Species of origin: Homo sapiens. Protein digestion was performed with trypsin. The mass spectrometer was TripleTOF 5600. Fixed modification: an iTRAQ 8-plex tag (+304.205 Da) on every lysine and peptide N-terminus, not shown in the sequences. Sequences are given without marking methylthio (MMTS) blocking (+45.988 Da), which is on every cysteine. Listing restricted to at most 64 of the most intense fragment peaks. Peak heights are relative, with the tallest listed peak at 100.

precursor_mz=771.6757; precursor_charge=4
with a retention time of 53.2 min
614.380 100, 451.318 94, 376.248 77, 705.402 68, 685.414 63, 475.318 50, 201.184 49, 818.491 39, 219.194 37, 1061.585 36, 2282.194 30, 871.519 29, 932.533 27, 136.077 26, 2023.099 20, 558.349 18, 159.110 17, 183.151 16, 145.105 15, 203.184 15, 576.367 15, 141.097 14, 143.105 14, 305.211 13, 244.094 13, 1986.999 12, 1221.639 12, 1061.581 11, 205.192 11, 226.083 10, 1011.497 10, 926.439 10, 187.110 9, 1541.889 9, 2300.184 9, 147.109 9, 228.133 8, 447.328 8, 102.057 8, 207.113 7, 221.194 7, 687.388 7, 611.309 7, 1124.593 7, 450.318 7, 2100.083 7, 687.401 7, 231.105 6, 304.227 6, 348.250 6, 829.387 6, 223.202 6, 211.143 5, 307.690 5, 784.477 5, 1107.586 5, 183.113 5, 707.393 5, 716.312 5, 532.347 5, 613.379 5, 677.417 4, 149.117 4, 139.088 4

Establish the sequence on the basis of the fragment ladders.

With a charge of 4+, the precursor at m/z 771.6757 amounts to 3082.674 Da as a neutral molecule.

Here is the y series, read from the C-terminus and starting from water plus a proton (19.018):
y1 451.318: +432.300 = K(+304.21)
y2 614.380: +163.062 = Y
y3 685.414: +71.034 = A
y4 784.477: +99.063 = V
y5 871.519: +87.042 = S
y ion 2023.099: +1151.580 = an unresolved gap
Remaining mass between the last y ion and MH+: 1060.58 = an unresolved gap

b ladder, read from the N-terminal end, beginning with a proton (1.007):
b1 376.248: +375.241 = A with the terminal +304.21
b2 475.318: +99.070 = V
b3 576.367: +101.049 = T
b4 705.402: +129.035 = E
b5 818.491: +113.089 = L/I
b6 932.533: +114.042 = N
b7 1061.581: +129.048 = E
b ion 1986.999: +925.418 = an unresolved gap
b ion 2100.083: +113.084 = L/I
b ion 2300.184: +200.101 = a gap that may be L/I + S, or T + V (this step gives no order)

Joining the ladders at b 2100.083 and y 871.519: 113.09 = L/I

Combined: AVTELNE(925.418 Da)LLSVAYK. These steps give only the mass of each gap. Read L as L or I.

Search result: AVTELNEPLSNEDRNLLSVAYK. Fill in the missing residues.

- PLSNEDRN: calculated 925.425, observed 925.418
Calculated mass 3082.676 Da; observed 3082.674 Da.

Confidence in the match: secure
Labelled peaks: {"614.380": "y2", "451.318": "y1", "376.248": "b1", "705.402": "b4", "685.414": "y3", "475.318": "b2", "818.491": "b5", "2282.194": "b18-H2O", "871.519": "y5", "932.533": "b6", "136.077": "Y immonium", "2023.099": "y15", "558.349": "b3-H2O", "576.367": "b3", "305.211": "cleaved tag", "244.094": "NE internal", "1986.999": "b15", "1061.581": "b7", "226.083": "NE-H2O internal", "2300.184": "b18", "228.133": "LN internal", "447.328": "a2", "1124.593": "y17-H2O²⁺", "2100.083": "b16", "687.401": "b4-H2O", "348.250": "a1", "211.143": "PL internal", "307.690": "y2²⁺", "784.477": "y4", "677.417": "a4"}